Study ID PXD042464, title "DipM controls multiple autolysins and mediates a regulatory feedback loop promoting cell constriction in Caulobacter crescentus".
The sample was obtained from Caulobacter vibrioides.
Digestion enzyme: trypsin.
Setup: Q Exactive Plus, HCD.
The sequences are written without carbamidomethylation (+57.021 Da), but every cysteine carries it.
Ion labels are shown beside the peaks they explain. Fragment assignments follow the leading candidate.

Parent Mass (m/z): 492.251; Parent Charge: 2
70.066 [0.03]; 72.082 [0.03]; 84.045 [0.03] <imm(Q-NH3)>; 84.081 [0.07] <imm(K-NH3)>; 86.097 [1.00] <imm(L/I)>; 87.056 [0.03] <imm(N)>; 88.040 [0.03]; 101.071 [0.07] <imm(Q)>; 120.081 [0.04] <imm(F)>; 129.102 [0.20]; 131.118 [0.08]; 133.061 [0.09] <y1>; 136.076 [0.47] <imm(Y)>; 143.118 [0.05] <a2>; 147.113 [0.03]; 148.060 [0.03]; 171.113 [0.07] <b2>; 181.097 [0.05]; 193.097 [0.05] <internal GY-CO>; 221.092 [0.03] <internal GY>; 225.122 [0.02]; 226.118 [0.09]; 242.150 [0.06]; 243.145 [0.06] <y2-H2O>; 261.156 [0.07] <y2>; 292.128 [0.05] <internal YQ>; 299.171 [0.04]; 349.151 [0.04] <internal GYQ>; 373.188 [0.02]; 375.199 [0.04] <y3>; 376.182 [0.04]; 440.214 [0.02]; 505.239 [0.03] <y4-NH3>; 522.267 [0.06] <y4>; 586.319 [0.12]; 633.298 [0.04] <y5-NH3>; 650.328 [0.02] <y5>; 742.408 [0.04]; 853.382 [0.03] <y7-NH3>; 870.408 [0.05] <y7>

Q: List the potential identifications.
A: LGYQFNKN, probability 99%

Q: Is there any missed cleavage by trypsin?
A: Yes, 1: after K7.

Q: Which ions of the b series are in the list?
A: b2.

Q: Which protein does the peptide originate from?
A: Outer membrane protein (CCNA_03609, A0A0H3CCM9), residues 71 to 78.

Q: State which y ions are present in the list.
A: y1, y2, y3, y4, y5 and y7.